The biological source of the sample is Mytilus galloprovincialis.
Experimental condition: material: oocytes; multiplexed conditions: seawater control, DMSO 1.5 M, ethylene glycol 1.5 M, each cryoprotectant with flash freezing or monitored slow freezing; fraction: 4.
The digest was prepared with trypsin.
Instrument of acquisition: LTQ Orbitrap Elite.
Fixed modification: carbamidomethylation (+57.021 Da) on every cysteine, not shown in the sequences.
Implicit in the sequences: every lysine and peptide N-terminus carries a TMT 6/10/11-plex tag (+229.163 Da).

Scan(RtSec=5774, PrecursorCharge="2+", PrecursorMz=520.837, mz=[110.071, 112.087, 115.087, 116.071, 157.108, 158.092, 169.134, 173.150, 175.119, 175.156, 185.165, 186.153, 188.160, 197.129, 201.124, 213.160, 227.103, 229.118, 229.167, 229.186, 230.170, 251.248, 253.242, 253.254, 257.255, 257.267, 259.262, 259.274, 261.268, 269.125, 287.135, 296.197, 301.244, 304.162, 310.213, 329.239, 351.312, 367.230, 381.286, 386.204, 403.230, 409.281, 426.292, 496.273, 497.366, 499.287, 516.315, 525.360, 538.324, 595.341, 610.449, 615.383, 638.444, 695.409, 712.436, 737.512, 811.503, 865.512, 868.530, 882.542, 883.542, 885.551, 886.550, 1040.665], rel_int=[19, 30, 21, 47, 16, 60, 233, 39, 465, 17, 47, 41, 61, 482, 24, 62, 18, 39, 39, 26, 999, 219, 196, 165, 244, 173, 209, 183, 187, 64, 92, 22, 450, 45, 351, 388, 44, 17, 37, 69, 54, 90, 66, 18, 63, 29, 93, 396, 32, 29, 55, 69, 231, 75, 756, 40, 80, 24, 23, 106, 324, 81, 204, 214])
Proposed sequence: VPVIVER
Estimated confidence: near certain
Modified residues: only the fixed ones
Chemical formula: C45[13C]4H86N11[15N]O12
Monoisotopic mass: 1039.6593 Da
Share of listed intensity explained: 57%
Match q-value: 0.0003
From protein: Microtubule-associated protein 1 light chain (MGAL_10B024549, A0A8B6EQU4)
Position in protein: 39-45
Taxon: Mytilus galloprovincialis
Observed mass: 1039.659 Da
Order not fixed by the main ion series: none
Fragment matches:
R-NH3 immonium	112.087
y1-H2O	157.108
y1-NH3	158.092
y1	175.119
intact tag	230.170
y2-NH3	287.135
a1	301.244
y2	304.162
internal PVI	310.213
b1	329.239
y3-NH3	386.204
y3	403.230
internal PVIV	409.281
b2	426.292
a3	497.366
y4-NH3	499.287
y4	516.315
b3	525.360
internal PVIVE	538.324
a4	610.449
y5	615.383
b4	638.444
y6-NH3	695.409
y6	712.436
b5	737.512
precursor	1040.665